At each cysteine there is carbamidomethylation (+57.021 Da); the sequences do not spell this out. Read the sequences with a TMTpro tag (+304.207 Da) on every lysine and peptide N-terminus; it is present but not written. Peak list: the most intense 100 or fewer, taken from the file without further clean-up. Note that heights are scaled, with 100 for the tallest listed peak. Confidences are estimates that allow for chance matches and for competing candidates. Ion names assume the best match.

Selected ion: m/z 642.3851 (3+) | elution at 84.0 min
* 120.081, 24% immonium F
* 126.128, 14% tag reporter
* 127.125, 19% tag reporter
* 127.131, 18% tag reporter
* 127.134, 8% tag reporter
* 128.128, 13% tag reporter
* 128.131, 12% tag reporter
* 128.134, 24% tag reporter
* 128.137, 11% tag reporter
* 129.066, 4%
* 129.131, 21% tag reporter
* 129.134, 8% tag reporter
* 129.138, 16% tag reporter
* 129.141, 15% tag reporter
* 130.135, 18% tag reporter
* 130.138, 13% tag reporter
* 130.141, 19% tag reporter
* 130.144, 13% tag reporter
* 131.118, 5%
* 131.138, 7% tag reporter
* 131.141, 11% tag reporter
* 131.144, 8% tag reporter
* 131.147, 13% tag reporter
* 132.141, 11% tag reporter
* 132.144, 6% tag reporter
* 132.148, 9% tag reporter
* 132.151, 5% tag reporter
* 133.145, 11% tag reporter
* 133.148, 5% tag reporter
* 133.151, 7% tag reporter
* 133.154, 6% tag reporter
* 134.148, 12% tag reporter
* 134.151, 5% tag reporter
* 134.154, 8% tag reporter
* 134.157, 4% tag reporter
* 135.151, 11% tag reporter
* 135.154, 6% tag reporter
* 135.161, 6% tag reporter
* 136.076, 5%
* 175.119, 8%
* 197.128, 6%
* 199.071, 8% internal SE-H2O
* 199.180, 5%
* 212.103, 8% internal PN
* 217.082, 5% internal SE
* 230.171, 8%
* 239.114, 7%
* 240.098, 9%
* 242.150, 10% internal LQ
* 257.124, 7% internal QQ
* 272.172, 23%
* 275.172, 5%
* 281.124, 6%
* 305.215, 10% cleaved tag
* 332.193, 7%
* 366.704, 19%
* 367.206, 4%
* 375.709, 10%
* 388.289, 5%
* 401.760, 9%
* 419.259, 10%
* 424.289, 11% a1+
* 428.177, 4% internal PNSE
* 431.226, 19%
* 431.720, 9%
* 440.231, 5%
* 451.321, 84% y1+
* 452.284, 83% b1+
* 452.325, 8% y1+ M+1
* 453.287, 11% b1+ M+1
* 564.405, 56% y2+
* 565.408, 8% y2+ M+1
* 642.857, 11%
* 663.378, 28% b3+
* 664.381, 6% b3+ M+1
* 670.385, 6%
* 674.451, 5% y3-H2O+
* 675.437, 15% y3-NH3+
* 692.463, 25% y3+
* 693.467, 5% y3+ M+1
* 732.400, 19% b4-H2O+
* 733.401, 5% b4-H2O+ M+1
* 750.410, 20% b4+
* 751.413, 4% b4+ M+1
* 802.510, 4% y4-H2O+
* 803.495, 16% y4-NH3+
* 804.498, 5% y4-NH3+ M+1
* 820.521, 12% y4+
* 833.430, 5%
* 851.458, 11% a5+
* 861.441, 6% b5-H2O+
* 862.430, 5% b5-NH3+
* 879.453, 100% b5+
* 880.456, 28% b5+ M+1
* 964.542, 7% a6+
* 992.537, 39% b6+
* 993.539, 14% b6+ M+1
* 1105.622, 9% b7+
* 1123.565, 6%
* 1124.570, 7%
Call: FPNSELLQQLK
Reliability: 99%
Modified residues: only the fixed ones
Precursor mass error: +2.9 ppm
Explained intensity: 83%
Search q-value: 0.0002
Protein's organism: Homo sapiens
Observed mass: 1924.133 Da
Order not shown by the fragments: P2-N3

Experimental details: The sample was prepared from Homo sapiens. enzyme=trypsin. Precursor fragmentation: HCD.